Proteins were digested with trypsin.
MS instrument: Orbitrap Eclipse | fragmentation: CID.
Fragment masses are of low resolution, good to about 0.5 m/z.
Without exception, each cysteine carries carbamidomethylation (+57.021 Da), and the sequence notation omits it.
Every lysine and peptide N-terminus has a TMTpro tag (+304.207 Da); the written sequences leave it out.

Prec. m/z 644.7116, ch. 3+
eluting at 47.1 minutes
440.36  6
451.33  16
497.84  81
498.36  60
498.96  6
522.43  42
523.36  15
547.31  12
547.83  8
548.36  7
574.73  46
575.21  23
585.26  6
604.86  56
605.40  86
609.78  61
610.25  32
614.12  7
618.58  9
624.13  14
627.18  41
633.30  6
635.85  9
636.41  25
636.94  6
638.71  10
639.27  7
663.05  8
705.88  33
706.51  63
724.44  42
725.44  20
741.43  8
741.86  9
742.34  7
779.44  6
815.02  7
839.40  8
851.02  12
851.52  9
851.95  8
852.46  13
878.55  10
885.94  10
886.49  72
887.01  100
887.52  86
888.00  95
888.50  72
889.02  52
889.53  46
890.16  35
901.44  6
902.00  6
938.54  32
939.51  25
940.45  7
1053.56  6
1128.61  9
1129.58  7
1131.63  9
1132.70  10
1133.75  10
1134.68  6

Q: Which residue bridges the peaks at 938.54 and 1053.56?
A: Between the peaks lies a gap of 115.02, matching aspartate (D), for which the residue mass is 115.03.

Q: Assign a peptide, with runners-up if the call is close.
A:
  AKADVDSDAK, 99%

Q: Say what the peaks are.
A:
b3(2+)	440.36
y1	451.33
b4(2+)	497.84
y2	522.43
y2 isotope	523.36
b5(2+)	547.31
b6(2+)	604.86
b8(2+)	705.88
y4	724.44
y4 isotope	725.44
b9(2+)	741.86
y5	839.40
a3	851.52
y6	938.54
y7	1053.56